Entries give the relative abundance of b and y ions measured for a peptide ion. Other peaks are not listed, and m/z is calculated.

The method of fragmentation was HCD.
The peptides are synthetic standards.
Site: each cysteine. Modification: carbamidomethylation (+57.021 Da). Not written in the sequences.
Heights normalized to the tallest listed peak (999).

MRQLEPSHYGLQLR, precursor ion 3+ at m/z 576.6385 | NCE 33
175.119:149 y1
265.149:6 b4++
288.149:47 b2
288.203:28 y2
329.671:62 b5++
375.219:16 y6++
378.197:43 b6++
416.207:41 b3
416.262:53 y3
421.713:15 b7++
443.748:353 y7++
487.264:46 y8++
490.243:290 b8++
529.292:91 b4
535.791:195 y9++
571.774:84 b9++
586.367:959 y5
600.285:109 b10++
656.827:48 b11++
658.334:577 b5
720.856:63 b12++
749.430:999 y6
755.387:29 b6
842.419:490 b7
886.489:143 y7
973.521:68 y8
979.478:65 b8
1070.574:53 y9
1312.701:6 y11

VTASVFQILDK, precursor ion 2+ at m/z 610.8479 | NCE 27
147.113:36 y1
201.123:429 b2
262.140:117 y2
272.160:17 b3
359.193:98 b4
375.224:102 y3
431.755:23 y7++
458.261:45 b5
475.271:14 y8++
488.308:88 y4
510.790:51 y9++
561.314:53 y10++
605.329:7 b6
616.366:107 y5
733.388:7 b7
763.435:651 y6
846.472:22 b8
862.503:230 y7
949.535:512 y8
959.556:5 b9
1020.572:999 y9
1121.620:221 y10

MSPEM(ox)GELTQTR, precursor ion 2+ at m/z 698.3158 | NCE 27
175.119:27 y1
219.080:29 b2
276.167:16 y2
404.225:17 y3
505.273:44 y4
540.753:13 y9++
589.280:999 y10++
618.357:40 y5
632.796:102 y11++
747.400:15 y6
804.421:81 y7
951.456:58 y8
1080.499:23 y9
1177.552:65 y10

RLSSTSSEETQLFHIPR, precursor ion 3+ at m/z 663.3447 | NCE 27
175.119:144 y1
261.661:256 y4++
272.172:933 y2
335.195:272 y5++
385.256:410 y3
391.737:146 y6++
489.230:183 b9++
506.290:341 y8++
522.315:662 y4
539.754:353 b10++
545.304:177 b5
570.812:89 y9++
603.784:270 b11++
632.336:86 b6
660.326:185 b12++
669.383:999 y5
719.368:254 b7
733.860:50 b13++
782.467:538 y6
802.389:848 b14++
848.411:388 b8
858.931:537 b15++
859.921:76 y15++
910.526:225 y7
916.463:62 y16++
977.453:500 b9
1011.573:180 y8
1078.501:239 b10
1140.616:164 y9
1206.560:349 b11
1319.644:132 b12
1466.712:164 b13

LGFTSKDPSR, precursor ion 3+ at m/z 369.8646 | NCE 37
171.113:29 b2
175.119:185 y1
180.106:9 y3++
262.151:33 y2
301.666:26 y5++
318.181:3 b3
345.182:25 y6++
359.204:999 y3
395.706:21 y7++
469.241:2 y8++
474.231:102 y4
497.751:2 y9++
602.326:48 y5
689.358:93 y6
790.405:63 y7

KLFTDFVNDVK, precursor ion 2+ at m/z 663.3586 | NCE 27
147.113:250 y1
242.186:197 b2
246.181:660 y2
361.208:39 y3
389.255:121 b3
475.251:107 y4
490.302:41 b4
540.772:62 b9++
542.769:12 y9++
574.320:60 y5
590.306:35 b10++
599.311:9 y10++
605.329:179 b5
721.388:206 y6
752.398:67 b6
836.415:166 y7
851.466:124 b7
937.463:391 y8
965.509:39 b8
1080.536:673 b9
1084.531:999 y9
1179.604:200 b10
1197.615:527 y10

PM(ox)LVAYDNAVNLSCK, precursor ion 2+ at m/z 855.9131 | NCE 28
147.113:54 y1
245.095:969 b2
307.143:169 y2
358.180:827 b3
394.175:308 y3
457.248:553 b4
507.260:124 y4
528.285:230 b5
621.302:374 y5
691.348:98 b6
720.371:143 y6
791.408:118 y7
806.375:85 b7
807.387:40 y14++
905.451:232 y8
920.418:31 b8
991.455:83 b9
1020.478:370 y9
1090.524:77 b10
1183.541:567 y10
1204.567:31 b11
1254.578:999 y11
1317.651:33 b12
1353.647:410 y12
1466.731:376 y13

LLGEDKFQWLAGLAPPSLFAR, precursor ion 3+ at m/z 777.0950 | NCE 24
175.119:5 y1
227.175:43 b2
246.156:4 y2
284.197:7 b3
345.700:11 y6++
393.224:5 y3
394.227:384 y7++
413.239:8 b4
429.745:31 y8++
514.798:3 y10++
528.266:13 b5
559.287:69 b9++
593.341:10 y5
615.830:74 b10++
651.348:82 b11++
656.361:13 b6
679.859:340 b12++
690.393:59 y6
699.898:3 y13++
736.401:134 b13++
763.928:14 y14++
771.919:103 b14++
787.446:999 y7
803.430:7 b7
820.446:3 b15++
858.483:222 y8
901.509:3 y16++
931.488:36 b8
959.023:3 y17++
971.567:33 y9
1028.589:115 y10
1052.055:18 y19++
1099.626:75 y11
1108.597:2 y20++
1117.568:45 b9
1212.710:5 y12
1230.652:27 b10
1301.689:16 b11
1358.710:37 b12
1471.794:11 b13
1526.848:2 y14
1542.832:43 b14